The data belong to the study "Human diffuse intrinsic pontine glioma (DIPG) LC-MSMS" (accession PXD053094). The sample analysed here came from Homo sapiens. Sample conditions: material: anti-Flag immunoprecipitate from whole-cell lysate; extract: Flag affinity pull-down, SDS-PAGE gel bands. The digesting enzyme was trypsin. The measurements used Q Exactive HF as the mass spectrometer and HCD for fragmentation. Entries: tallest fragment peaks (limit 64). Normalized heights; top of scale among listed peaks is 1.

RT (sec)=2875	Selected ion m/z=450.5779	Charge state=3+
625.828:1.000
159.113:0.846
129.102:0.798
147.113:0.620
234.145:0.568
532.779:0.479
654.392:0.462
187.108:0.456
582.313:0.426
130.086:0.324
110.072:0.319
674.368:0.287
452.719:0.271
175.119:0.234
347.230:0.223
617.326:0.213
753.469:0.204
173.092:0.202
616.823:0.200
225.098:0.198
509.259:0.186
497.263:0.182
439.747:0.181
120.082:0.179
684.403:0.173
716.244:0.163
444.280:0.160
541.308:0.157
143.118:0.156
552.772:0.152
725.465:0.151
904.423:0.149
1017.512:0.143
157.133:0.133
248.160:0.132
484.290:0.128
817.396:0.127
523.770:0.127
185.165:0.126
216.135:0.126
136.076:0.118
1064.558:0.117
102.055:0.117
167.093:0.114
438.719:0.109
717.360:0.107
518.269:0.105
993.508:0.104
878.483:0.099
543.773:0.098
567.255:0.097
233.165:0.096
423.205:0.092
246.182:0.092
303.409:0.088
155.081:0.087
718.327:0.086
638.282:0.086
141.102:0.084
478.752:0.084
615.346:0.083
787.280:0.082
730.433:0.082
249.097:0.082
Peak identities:
147.113 y1
234.145 y2
347.230 y3
484.290 y4
684.403 y6
878.483 y7
439.747 y7^2+
993.508 y8
497.263 y8^2+
1064.558 y9
532.779 y9^2+
582.313 y10^2+
625.828 y11^2+
187.108 b2
129.102 y1-H2O
130.086 y1-NH3
216.135 y2-H2O
523.770 y9-H2O^2+
616.823 y11-H2O^2+
159.113 a2
110.072 imm(H)
617.326 y11-H2O^2+ isotope
Call: VSVADH[Carbamidomethyl]SLHLSK
Estimated probability: 70%
Other contenders: none of these (30%)